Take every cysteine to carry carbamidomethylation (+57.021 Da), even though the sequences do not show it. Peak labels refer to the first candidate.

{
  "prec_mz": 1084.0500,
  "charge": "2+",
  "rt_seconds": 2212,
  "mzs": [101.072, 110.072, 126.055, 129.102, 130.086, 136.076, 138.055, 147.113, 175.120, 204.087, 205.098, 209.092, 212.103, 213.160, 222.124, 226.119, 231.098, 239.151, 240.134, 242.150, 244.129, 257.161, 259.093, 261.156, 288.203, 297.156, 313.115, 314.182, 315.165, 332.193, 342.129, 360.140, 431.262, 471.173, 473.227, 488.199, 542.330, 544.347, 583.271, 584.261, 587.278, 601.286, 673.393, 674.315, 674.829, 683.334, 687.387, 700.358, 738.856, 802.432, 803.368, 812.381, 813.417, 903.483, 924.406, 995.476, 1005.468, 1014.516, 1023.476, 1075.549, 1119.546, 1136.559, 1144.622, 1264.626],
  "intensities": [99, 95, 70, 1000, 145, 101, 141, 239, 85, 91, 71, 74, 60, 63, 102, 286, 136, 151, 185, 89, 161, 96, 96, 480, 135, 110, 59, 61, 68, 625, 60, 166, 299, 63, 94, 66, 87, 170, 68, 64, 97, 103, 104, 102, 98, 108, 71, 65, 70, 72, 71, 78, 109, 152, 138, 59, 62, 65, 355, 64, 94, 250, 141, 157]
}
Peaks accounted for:
y_1 +K	147.113
y_2 +N	261.156
y_3 +A	332.193
y_4 +V	431.262
y_5 +L	544.347
y_6 +E	673.393
y_7 +E	802.432
y_8 +T	903.483
y_10 +LQ	1144.622
b_2 +KQ	257.161
b_3 +G	314.182
b_6 +GSQ[Deamidated]	587.278
b_7 +S	674.315
b_9 +SY	924.406
b_10 +V	1023.476
b_11 +L	1136.559
b_12 +Q	1264.626
b_13^2 +T	683.334
b_15^2 +EE	812.381
y_1-H2O	129.102
y_1-NH3	130.086
y_2-NH3	244.129
y_3-NH3	315.165
y_9-NH3	1014.516
b_2-H2O	239.151
b_2-NH3	240.134
b_3-NH3	297.156
b_10-H2O	1005.468
b_13-NH3^2	674.829
b_14-H2O^2	738.856
b_15-H2O^2	803.368
a_10	995.476
int(VL)	213.160
int(TE)	231.098
int(LQ)	242.150
int(EE)	259.093
int(TEE-H2O)	342.129
int(TEE)	360.140
int(TEEL)	473.227
int(QTEE)	488.199
imm(Q)	101.072
imm(Y)	136.076
Top candidate: KQGGSQ[Deamidated]SSYVLQTEELVANK
Estimated probability: 0.98
Modifications: deamidation on Q6; Chemical formula: C92H151N25O35; Monoisotopic mass: 2166.0804 Da; Share of listed intensity explained: 77%; Bonds covered: 15 of 19; Protein match: Semenogelin-1 (SEMG1, P04279); Measured neutral mass: 2166.085 Da; Residues whose order the peaks leave open: K1-Q2, G4-Q6, S8-Y9

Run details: Biological source: Homo sapiens. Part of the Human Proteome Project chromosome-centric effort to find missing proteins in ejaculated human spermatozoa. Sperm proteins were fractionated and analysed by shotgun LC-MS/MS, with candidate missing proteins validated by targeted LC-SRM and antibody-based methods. Recorded for this sample: material: ejaculated spermatozoa. Enzymatic digestion was performed using trypsin. The experiment used HCD for fragmentation.